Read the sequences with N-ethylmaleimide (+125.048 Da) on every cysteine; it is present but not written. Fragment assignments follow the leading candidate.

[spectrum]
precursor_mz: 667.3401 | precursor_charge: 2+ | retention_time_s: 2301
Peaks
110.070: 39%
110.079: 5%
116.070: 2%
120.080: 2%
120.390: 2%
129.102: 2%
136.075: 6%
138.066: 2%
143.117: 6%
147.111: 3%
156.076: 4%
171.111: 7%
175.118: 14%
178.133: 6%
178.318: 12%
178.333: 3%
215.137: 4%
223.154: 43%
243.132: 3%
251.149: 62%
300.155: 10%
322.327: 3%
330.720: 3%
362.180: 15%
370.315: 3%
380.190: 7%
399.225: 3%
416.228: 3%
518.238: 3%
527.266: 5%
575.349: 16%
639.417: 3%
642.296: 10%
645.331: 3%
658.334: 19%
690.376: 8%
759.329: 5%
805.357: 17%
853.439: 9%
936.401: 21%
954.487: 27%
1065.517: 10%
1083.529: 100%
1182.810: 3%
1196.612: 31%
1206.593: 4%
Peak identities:
175.118  y1
575.349  y5
690.376  y6
853.439  y7
954.487  y8
1083.529  y9
1196.612  y10
251.149  b2
380.190  b3
759.329  b6
1065.517  y9-H2O
362.180  b3-H2O
223.154  a2
658.334  precursor-H2O^2
215.137  int. LE-CO
243.132  int. LE
110.070  imm(H)
136.075  imm(Y)
Rank 1: HLETYDVTTVR [99%]
Mods: none
Mass error: -1.3 ppm
Matched intensity: 74%
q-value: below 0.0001
Observed mass: 1332.666 Da
Cleavage: one end was not made by the enzyme

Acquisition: Organisms in this study: Yarrowia lipolytica and Rhodotorula toruloides. The sample: strain: IFO0880; material: cells; method: label-free data-dependent acquisition, Orbitrap Fusion Lumos. Protein digestion was performed with trypsin. Which fragmentation method? HCD.